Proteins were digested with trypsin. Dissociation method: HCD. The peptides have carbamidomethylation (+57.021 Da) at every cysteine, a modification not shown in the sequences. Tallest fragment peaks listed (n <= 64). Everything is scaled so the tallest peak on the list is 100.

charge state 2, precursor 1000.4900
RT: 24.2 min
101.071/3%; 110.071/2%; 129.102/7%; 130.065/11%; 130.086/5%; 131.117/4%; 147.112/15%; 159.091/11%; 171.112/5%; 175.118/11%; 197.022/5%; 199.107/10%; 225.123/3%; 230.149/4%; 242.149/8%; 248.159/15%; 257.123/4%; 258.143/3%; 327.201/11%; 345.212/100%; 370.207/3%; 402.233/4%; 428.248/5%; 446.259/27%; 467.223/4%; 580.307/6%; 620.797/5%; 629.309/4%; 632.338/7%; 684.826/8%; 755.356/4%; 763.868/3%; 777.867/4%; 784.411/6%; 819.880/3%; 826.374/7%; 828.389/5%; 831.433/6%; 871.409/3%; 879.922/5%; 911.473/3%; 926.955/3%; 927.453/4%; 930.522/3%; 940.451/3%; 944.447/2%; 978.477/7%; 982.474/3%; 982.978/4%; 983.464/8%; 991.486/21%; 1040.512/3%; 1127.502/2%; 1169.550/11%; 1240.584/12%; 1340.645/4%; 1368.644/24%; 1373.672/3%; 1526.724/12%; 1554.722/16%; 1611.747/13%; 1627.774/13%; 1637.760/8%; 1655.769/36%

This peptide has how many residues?
The peptide is 16 residues long.

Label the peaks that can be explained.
{"147.11": "y1 +K", "248.16": "y2 +T", "345.21": "y3 +P", "446.26": "y4 +T", "632.34": "y5 +W", "831.43": "y7 +AQ", "1373.67": "y11", "879.92": "y14^2 +QQE", "242.15": "b2 +LQ", "370.21": "b3 +Q", "911.47": "b7", "1040.51": "b8 +E", "1169.55": "b9 +E", "1240.58": "b10 +A", "620.80": "b10^2", "1368.64": "b11 +Q", "684.83": "b11^2", "1554.72": "b12 +W", "777.87": "b12^2", "1655.77": "b13 +T", "828.39": "b13^2", "129.10": "y1-H2O", "130.09": "y1-NH3", "230.15": "y2-H2O", "327.20": "y3-H2O", "428.25": "y4-H2O", "871.41": "y14-NH3^2", "225.12": "b2-NH3", "1637.76": "b13-H2O", "819.88": "b13-NH3^2", "1340.65": "a11", "1526.72": "a12", "1627.77": "a13", "991.49": "precursor-H2O^2", "171.11": "internal TP-CO", "199.11": "internal TP", "257.12": "internal QQ", "101.07": "imm. Q", "159.09": "imm. W"}

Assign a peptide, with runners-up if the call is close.
LQQQEQREEAQWTPTK - 99%

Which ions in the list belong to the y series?
y1, y2, y3, y4, y5, y7, y11 and y14.